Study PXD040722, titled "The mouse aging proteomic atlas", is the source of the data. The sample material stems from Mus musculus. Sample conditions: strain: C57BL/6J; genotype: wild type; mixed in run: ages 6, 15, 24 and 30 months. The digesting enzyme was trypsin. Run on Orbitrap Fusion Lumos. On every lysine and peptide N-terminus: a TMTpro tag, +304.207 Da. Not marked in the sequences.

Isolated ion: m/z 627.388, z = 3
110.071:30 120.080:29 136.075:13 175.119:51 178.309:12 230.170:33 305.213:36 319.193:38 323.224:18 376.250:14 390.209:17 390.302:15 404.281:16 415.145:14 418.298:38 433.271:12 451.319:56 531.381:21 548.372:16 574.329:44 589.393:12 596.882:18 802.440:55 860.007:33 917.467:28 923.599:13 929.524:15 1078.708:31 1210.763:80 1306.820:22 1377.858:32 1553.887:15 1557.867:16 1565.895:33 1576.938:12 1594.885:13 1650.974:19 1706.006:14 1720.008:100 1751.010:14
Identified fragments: y1+ +R at 175.119, y3+ +SQ at 390.209, y5+ +AL at 574.329, y7+ +VE at 802.440, y8+ +D at 917.467, b1+ +L at 418.298, b2+ +L at 531.381, b4+ +KD at 1078.708, b5++ +V at 589.393, b6+ +E at 1306.820, b7+ +A at 1377.858, a1+ at 390.302, whole tag at 305.213
Sequence: LLKDVEALSQR
Est. probability: 0.99
Modifications: only the fixed ones
Elemental formula: C71[13C]14H148N18[15N]4O24
Monoisotopic mass: 1879.1388 Da
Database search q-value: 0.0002
Protein match: Myosin-10 (Myh10, Q61879)
Position in protein: 1397-1407
Order not fixed by the main ion series: S9-Q10